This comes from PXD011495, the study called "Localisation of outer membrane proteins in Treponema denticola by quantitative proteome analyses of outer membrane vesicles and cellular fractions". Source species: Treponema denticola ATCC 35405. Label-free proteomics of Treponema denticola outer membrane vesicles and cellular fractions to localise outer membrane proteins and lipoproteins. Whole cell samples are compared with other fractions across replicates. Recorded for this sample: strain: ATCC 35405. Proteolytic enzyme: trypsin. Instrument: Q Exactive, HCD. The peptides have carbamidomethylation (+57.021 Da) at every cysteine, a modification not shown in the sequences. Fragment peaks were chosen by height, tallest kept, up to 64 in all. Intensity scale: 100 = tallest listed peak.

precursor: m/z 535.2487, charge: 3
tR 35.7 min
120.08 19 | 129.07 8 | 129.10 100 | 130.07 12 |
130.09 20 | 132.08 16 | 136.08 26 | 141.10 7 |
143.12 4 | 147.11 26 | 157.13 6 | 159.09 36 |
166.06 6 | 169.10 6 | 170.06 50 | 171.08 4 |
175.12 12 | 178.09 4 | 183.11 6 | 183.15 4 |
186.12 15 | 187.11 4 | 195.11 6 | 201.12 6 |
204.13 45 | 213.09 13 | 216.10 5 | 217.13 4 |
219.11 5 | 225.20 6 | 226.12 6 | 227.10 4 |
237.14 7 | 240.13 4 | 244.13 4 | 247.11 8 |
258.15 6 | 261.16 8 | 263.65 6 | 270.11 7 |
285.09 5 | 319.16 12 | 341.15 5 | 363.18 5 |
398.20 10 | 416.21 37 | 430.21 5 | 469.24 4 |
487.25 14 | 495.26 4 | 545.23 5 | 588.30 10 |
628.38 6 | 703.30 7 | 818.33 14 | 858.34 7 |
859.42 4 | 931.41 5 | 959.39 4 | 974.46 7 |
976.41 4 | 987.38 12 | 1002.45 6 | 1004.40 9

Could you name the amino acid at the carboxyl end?
Lysine [K].

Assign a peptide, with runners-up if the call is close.
WDGRTDSGEIAPDGK (firm)

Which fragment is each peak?
* 129.10 = y1-H2O
* 130.09 = y1-NH3
* 147.11 = y1
* 159.09 = imm. W
* 186.12 = y2-H2O
* 187.11 = y2-NH3
* 204.13 = y2
* 244.13 = y5++
* 270.11 = int PDG
* 319.16 = y3
* 341.15 = int APDG
* 398.20 = y4-H2O
* 416.21 = y4
* 430.21 = int DGRT
* 469.24 = y5-H2O
* 487.25 = y5
* 858.34 = b8-NH3
* 976.41 = a9
* 987.38 = b9-NH3
* 1004.40 = b9

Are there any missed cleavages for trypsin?
Number missed: 1, directly after R4.